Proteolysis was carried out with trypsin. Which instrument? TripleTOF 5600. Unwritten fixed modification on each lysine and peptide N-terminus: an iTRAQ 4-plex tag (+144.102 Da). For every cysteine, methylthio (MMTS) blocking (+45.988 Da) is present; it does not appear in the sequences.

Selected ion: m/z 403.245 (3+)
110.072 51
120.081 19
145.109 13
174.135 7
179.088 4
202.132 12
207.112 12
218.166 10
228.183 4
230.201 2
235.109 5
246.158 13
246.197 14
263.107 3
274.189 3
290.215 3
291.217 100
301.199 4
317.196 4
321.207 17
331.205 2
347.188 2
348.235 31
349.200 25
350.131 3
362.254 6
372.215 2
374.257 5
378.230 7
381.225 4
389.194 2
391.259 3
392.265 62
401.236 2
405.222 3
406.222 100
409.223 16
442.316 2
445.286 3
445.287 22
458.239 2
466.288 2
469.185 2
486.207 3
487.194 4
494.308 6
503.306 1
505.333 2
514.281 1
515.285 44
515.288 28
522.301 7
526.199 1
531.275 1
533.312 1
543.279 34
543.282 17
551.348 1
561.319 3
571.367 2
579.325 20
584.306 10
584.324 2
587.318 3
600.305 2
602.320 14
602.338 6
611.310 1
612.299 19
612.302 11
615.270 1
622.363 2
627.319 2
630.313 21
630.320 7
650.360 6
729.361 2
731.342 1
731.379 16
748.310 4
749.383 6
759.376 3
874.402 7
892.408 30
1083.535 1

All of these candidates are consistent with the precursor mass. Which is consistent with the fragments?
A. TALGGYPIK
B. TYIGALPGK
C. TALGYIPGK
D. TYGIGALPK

Option B. b and y ions matched to peaks: 3 for A, 8 for B, 6 for C and 4 for D.

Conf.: very strong
Peak annotations: 145.109 [tag ion]; 218.166 [a1]; 246.158 [b1]; 274.189 [y1-17]; 291.217 [y1]; 331.205 [y2-17]; 348.235 [y2]; 381.225 [a2]; 409.223 [b2]; 445.287 [y3]; 494.308 [a3]; 522.301 [b3]; 561.319 [b4-18]; 579.325 [b4]; 622.363 [a5]; 650.360 [b5]